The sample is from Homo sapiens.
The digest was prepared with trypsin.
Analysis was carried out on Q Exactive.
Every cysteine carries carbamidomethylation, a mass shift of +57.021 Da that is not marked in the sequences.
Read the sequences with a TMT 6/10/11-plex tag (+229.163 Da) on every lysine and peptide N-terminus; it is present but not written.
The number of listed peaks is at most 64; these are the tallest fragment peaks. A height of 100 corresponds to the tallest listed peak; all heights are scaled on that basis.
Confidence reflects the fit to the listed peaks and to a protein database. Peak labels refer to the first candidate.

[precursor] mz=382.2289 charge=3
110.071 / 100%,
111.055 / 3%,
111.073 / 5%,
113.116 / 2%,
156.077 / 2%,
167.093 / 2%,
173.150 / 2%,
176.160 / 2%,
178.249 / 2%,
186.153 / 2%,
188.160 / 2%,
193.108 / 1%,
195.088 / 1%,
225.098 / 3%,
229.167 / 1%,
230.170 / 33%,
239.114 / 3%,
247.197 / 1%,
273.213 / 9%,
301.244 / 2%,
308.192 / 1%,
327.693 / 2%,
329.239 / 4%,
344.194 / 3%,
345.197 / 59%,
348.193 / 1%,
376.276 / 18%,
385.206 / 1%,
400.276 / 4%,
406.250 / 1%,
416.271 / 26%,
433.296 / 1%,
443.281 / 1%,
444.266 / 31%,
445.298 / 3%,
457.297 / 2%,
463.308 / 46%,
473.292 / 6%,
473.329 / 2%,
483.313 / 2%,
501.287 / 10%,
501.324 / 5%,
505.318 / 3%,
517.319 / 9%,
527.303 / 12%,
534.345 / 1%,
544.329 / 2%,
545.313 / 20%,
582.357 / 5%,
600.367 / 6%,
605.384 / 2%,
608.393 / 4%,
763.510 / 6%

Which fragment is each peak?
- 376.276: y1
- 433.296: y2
- 345.197: b1
- 444.266: b2
- 473.292: y3-NH3
- 416.271: a2
- 230.170: intact tag

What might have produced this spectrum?
DVNPGGK, probable, 85%; or anything else, unlikely, 15%

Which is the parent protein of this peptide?
Serine/arginine repetitive matrix protein 2 (SRRM2, Q9UQ35), residues 102 to 108.

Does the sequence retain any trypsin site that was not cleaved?
It has none.

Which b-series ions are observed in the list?
b1 and b2.

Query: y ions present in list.
y1 and y2.